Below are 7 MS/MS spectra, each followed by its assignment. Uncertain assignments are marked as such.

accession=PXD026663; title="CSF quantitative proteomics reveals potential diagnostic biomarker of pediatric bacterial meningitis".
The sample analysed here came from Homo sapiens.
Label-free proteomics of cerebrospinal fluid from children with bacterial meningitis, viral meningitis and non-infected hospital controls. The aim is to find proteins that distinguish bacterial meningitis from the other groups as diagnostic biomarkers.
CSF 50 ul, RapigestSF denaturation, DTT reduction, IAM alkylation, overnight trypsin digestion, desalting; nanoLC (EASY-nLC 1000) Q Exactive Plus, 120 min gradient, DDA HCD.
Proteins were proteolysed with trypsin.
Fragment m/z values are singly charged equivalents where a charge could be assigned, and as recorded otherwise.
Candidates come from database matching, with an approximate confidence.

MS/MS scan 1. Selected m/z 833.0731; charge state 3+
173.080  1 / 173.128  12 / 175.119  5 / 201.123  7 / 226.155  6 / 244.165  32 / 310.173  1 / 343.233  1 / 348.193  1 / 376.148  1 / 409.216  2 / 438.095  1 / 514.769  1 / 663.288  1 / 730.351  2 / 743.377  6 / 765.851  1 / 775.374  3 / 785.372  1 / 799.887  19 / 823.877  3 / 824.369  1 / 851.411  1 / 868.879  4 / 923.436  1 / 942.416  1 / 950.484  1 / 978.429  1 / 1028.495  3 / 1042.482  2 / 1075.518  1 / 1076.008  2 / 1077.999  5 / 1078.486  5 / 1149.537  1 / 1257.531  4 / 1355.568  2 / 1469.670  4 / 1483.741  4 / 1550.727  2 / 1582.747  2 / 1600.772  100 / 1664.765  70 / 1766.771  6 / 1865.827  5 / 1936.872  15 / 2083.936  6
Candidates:
* SLFTDLEAENDVLHC(cam)VAFAVPK and a sodium ion in place of a proton (+21.982 Da), position not fixed by the fragments, probability 40%
Fragment assignments:
- y2, 244.17
- b17, 1936.87
- a2, 173.13
- b2, 201.12
- b15, 1766.77
- y2-H2O, 226.16
- b18, 2083.94
- b19++, 1078.00
- b16, 1865.83
- b11, 1257.53
- b13, 1469.67
- b18++, 1042.48
- y9++, 514.77
- y3, 343.23
- b3, 348.19
- y19++, 1075.52

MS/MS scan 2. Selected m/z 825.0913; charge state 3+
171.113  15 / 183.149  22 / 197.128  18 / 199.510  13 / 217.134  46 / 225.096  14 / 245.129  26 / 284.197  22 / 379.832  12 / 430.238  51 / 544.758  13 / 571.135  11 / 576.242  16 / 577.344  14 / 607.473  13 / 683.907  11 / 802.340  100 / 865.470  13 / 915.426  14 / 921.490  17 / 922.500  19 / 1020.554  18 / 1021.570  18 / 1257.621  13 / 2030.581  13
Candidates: no peptide assigned

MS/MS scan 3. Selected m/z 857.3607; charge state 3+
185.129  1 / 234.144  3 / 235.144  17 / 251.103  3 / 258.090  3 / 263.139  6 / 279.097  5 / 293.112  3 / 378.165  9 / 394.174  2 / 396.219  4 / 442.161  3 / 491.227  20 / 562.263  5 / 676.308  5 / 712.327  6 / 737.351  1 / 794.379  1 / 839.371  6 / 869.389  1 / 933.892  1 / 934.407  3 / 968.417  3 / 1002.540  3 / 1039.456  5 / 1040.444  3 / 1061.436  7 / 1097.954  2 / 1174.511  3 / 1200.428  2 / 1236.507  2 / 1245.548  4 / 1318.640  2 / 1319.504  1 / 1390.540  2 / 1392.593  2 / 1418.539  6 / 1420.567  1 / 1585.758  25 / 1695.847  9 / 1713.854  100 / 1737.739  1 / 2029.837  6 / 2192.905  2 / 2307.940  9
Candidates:
* VYDYYETDEFAIAEYNAPC(cam)SK, carrying a sodium ion in place of a proton (+21.982 Da) at an undetermined site, probability 90%
Protein: Alpha-2-macroglobulin (A2M, P01023)
Protein positions: 1449-1469
Fragment assignments:
- y4, 491.23
- a2, 235.14
- b3, 378.17
- y19, 2307.94
- b11, 1418.54
- y7, 839.37
- b2, 263.14
- y17, 2029.84
- y5, 562.26
- y9, 1039.46
- y6, 676.31
- int YDY, 442.16
- y2, 234.14
- y8, 968.42
- a11, 1390.54
- y3, 394.17
- y18, 2192.91
- b9, 1200.43
- y15, 1737.74
- y16++, 933.89

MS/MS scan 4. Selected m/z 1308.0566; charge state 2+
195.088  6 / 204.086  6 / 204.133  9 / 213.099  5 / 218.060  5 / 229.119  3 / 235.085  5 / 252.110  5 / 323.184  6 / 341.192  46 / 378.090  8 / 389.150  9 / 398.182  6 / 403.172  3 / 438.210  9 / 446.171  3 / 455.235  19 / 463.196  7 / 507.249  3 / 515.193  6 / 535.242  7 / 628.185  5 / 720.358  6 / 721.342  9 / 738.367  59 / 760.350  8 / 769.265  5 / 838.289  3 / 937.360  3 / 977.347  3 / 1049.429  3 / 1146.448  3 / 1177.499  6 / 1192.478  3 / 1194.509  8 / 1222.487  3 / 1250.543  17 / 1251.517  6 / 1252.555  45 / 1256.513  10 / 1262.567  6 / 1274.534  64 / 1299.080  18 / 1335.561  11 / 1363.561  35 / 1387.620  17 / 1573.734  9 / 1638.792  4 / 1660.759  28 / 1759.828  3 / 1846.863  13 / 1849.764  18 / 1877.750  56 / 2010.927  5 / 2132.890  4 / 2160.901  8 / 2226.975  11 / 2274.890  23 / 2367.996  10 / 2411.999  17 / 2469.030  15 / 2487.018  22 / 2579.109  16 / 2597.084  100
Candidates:
* DLC(cam)GC(cam)YSVSSVLPGC(cam)AEPWNHGK, carrying a sodium ion in place of a proton (+21.982 Da) at an undetermined site, probability 90%
Protein: Immunoglobulin heavy constant alpha 1 (IGHA1, P01876)
Protein positions: 178-200
Fragment assignments:
- y11, 1274.53
- y6, 738.37
- b17, 1877.75
- y3, 341.19
- y15, 1660.76
- b20, 2274.89
- y4, 455.24
- a17, 1849.76
- y12, 1387.62
- y22++, 1250.54
- b21, 2412.00
- b22, 2469.03
- y17, 1846.86
- y20, 2226.98
- y11-H2O, 1256.51
- y2, 204.13
- b3, 389.15
- y14, 1573.73
- y4-NH3, 438.21
- y6-NH3, 721.34
- b19, 2160.90
- int C(cam)GC(cam), 378.09
- int PWNH, 535.24
- int HG, 195.09
- y10, 1177.50
- y3-H2O, 323.18
- int PWN, 398.18
- b6, 769.27
- int C(cam)G, 218.06
- int NH, 252.11
- a19, 2132.89
- b8-H2O, 937.36
- b7-H2O, 838.29
- b4, 446.17
- y16, 1759.83
- b2, 229.12

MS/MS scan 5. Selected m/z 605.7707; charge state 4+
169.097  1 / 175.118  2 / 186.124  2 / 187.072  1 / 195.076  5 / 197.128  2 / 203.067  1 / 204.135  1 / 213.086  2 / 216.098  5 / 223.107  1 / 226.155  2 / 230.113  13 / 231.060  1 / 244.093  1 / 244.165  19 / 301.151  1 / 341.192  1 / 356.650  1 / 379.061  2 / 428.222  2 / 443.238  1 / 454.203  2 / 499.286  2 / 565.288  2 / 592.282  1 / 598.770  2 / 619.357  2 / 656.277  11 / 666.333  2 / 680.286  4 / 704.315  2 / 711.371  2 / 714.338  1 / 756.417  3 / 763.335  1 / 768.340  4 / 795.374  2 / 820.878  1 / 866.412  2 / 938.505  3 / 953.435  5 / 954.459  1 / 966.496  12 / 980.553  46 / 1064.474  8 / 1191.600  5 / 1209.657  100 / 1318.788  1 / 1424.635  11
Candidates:
* GKDSYETSQLDDQSAETHSH(cam)K, probability 55%
* GKDSYETSQLDDQSAETHSHK(cam), probability 20%
Fragment assignments, assuming the first:
- y11++, 656.28
- y12, 1424.64
- y9-NH3, 1064.47
- y8, 953.44
- b6, 680.29
- y13-NH3++, 768.34
- b2, 186.12
- y5, 666.33
- y10++, 598.77
- y6, 795.37
- y7, 866.41
- y4, 565.29
- y12-NH3++, 704.32
- y3, 428.22
- b7-H2O, 763.34
- y2, 341.19
- b3, 301.15
- b2-NH3, 169.10

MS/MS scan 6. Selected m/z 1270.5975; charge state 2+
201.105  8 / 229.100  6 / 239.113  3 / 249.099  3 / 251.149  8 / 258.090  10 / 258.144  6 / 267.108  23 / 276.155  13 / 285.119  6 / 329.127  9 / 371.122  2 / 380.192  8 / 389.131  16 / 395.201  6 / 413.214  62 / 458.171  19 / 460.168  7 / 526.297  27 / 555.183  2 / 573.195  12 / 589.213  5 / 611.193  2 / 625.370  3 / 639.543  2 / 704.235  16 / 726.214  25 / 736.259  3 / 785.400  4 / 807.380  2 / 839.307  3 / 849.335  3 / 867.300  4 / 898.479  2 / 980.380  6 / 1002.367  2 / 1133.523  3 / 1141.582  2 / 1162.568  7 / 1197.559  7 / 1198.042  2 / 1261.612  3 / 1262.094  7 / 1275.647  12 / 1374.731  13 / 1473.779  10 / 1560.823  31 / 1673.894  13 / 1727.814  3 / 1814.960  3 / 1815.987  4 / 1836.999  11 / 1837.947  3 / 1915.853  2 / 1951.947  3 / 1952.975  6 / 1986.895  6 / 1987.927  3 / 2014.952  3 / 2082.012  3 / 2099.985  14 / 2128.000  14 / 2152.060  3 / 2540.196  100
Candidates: unidentified

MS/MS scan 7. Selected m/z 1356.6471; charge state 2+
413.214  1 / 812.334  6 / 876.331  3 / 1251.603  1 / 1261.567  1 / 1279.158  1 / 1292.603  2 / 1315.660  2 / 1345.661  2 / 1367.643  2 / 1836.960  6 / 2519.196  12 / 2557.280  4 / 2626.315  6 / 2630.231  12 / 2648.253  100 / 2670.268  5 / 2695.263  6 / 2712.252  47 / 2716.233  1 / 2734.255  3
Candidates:
* RM(ox)PC(cam)AEDYLSVVLNQLC(cam)VLHEK and a sodium ion in place of a proton (+21.982 Da), position not fixed by the fragments, probability 30%
* RMP(ox)C(cam)AEDYLSVVLNQLC(cam)VLHEK with a sodium ion in place of a proton (+21.982 Da) (unlocalised), probability 10%
Fragment assignments, assuming the first:
- b7-CH4SO, 812.33
- y15, 1836.96
- b7, 876.33